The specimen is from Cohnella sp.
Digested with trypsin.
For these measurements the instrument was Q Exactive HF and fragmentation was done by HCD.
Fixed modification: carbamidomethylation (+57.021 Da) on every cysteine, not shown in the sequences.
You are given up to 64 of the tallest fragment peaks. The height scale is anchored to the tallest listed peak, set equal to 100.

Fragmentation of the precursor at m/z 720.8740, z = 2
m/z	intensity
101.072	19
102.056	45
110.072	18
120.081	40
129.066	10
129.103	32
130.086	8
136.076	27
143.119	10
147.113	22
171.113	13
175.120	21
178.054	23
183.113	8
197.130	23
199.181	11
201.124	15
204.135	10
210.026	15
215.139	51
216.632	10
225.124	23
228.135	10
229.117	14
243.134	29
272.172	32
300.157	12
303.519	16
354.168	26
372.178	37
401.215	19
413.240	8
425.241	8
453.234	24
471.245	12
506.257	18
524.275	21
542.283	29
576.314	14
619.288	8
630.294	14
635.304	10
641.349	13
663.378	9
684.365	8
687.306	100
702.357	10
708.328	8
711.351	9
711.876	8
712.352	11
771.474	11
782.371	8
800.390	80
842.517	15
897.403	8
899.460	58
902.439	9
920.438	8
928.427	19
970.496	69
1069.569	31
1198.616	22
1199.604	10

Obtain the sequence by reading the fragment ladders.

For precursor m/z 720.8740 and charge 2+: neutral mass 1439.733 Da.

The y series goes from the C-terminus, and its starting value is water plus a proton (19.018):
y1 175.120: +156.102 = R
y2 272.172: +97.052 = P
y3 401.215: +129.043 = E
y ion 687.306: +286.091 = a gap, left open
y ion 800.390: +113.084 = L/I
y ion 899.460: +99.070 = V
y ion 970.496: +71.036 = A
y ion 1069.569: +99.073 = V
y ion 1198.616: +129.047 = E
Spacing between the final y ion and MH+: 242.12 = maybe E + L/I, or K + N; order not shown

Stepping through the b ions from the N-terminus, beginning from a proton (1.007):
b2 243.134: +242.127 = maybe E + L/I, or K + N; order not shown
b3 372.178: +129.044 = E
b4 471.245: +99.067 = V
b5 542.283: +71.038 = A
b6 641.349: +99.066 = V

Sequence with mass gaps: (242.127 Da)EVAVL(286.091 Da)EPR. Each L may be isoleucine.

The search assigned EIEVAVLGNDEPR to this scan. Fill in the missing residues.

EI weighs 242.127, for the gap of 242.127.
GND weighs 286.091, for the gap of 286.091.
Whole peptide: calculated 1439.726 Da, measured 1439.733.

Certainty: secure
Fragment assignments: 687.306: y6+; 800.390: y7+; 970.496: y9+; 899.460: y8+; 215.139: a2+; 102.056: a1+; 372.178: b3+; 272.172: y2+; 1069.569: y10+; 243.134: b2+; 542.283: b5+; 354.168: b3-H2O+; 453.234: b4-H2O+; 225.124: b2-H2O+; 1198.616: y11+; 524.275: b5-H2O+; 175.120: y1+; 401.215: y3+; 201.124: internal-EV-CO; 229.117: internal-EV; 641.349: b6+; 171.113: internal-VA; 300.157: internal-EVA; 471.245: b4+; 712.352: precursor-NH3++; 143.119: internal-VA-CO; 413.240: internal-IEVA